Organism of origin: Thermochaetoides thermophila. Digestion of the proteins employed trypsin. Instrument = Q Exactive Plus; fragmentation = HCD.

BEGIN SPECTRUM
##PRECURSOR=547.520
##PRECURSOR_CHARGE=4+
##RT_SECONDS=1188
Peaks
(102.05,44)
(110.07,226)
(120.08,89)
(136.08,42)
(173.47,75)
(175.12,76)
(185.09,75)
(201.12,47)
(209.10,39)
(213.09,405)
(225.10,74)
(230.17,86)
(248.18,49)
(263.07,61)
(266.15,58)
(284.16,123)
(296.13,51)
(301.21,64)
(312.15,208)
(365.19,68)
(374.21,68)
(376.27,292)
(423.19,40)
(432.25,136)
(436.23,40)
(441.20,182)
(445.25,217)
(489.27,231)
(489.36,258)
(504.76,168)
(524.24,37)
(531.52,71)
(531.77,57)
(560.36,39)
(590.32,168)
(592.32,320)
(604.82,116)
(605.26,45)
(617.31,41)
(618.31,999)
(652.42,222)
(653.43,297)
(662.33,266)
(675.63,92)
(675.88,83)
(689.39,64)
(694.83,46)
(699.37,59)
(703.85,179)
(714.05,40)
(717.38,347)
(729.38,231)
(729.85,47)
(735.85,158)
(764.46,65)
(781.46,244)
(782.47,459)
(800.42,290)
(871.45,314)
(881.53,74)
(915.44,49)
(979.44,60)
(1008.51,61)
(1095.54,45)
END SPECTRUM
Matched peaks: 175.12 (y1 +R) | 374.21 (y3 +QA) | 445.25 (y4 +A) | 592.32 (y5 +F) | 729.38 (y6 +H) | 365.19 (y6++) | 800.42 (y7 +A) | 871.45 (y8 +A) | 436.23 (y8++) | 1008.51 (y9 +H) | 504.76 (y9++) | 1095.54 (y10 +S) | 604.82 (y11++ +L) | 662.33 (y12++ +D) | 735.85 (y13++ +M[+15.9949]) | 301.21 (b1 +[+229.1629]-A) | 432.25 (b2 +M) | 489.27 (b3 +G) | 618.31 (b4 +E) | 717.38 (b5 +V) | 979.44 (b7 +M[+15.9949]D) | 729.85 (b12++) | 703.85 (y13-CH4SO++) | 699.37 (b5-H2O) | 915.44 (b7-CH4SO) | 590.32 (a4) | 689.39 (a5) | 531.52 (prec-CH4SO++++) | 201.12 (int. LS) | 209.10 (int. HA) | 225.10 (int. SH) | 263.07 (int. M[+15.9949]D) | 296.13 (int. SHA) | 102.05 (E immonium) | 110.07 (H immonium) | 120.08 (F immonium) | 230.17 (intact tag) | 531.77 (prec-CH4SO++++ isotope)
Sequence: [+229.1629]-AMGEVM[+15.9949]DLSHAAHFAQAR
Match probability: 99%
Modifications: a TMT 6/10/11-plex tag on the N-terminus and oxidation on M6
Calculated mass: 2186.0564 Da
Matched intensity: 61%
Species: Chaetomium thermophilum
Order not fixed by the main ion series: Q16-A17